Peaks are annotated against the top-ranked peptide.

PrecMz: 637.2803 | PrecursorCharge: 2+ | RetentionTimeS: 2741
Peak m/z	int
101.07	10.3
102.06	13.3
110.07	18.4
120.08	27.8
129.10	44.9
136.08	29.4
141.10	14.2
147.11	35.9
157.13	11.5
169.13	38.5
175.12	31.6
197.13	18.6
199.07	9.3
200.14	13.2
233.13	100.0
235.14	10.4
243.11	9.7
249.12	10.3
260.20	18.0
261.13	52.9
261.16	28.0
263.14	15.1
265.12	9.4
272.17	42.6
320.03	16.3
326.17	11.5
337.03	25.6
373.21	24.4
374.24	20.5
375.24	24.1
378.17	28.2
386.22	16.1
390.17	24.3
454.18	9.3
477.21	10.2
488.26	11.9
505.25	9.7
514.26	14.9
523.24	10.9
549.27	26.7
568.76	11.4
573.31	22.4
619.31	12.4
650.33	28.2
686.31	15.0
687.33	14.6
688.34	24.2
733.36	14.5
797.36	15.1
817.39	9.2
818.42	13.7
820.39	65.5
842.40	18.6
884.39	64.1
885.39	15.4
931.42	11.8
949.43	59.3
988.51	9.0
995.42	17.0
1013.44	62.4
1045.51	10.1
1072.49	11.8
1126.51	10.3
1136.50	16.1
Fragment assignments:
| m/z | ion |
|---|---|
| 147.11 | y1 |
| 261.16 | y2 |
| 884.39 | y7 |
| 1013.44 | y8 |
| 1126.51 | y9 |
| 261.13 | b2 |
| 390.17 | b3 |
| 129.10 | y1-H2O |
| 995.42 | y8-H2O |
| 197.13 | b2-CH4SO |
| 326.17 | b3-CH4SO |
| 233.13 | a2 |
| 102.06 | Imm-E |
| 120.08 | Imm-F |
First choice: M(ox)IEMEESFNK, 0.90
Modifications: oxidation on M1
Monoisotopic mass: 1272.5366 Da
Precursor error: +7.4 ppm
Matched intensity: 35%
Cleavages seen: 5 of 9
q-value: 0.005

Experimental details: Cleavage enzyme: trypsin. The data were collected using HCD fragmentation.